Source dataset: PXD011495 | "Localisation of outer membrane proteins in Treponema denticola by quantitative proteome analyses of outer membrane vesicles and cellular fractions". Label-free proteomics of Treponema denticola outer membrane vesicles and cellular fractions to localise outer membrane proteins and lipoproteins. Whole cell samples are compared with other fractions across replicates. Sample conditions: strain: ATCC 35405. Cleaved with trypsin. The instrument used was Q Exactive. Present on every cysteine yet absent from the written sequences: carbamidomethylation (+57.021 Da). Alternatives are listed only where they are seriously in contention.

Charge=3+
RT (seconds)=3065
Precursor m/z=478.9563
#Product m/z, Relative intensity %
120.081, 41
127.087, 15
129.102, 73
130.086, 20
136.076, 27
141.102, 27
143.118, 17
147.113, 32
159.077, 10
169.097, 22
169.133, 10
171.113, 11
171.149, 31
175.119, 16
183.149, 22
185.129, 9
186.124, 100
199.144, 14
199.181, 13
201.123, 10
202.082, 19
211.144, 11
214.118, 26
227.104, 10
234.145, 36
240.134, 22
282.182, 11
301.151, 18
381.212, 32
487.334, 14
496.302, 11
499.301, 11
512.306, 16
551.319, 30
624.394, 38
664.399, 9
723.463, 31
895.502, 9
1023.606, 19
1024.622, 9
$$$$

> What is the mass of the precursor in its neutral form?
1433.847 Da = 3 × (m/z − 1.00728).

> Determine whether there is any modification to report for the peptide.
Negative.

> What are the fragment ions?
y_1 +K (147.113) | y_4 +ALR (487.334) | y_5 +H (624.394) | y_6 +V (723.463) | y_9 +SNV (1023.606) | y_9^2+ (512.306) | b_2 +NV (214.118) | y_1-H2O (129.102) | y_1-NH3 (130.086) | a_2 (186.124) | internal VSN (301.151)

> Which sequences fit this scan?
NVVVSNVVHALRK, 99%

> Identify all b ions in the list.
b2.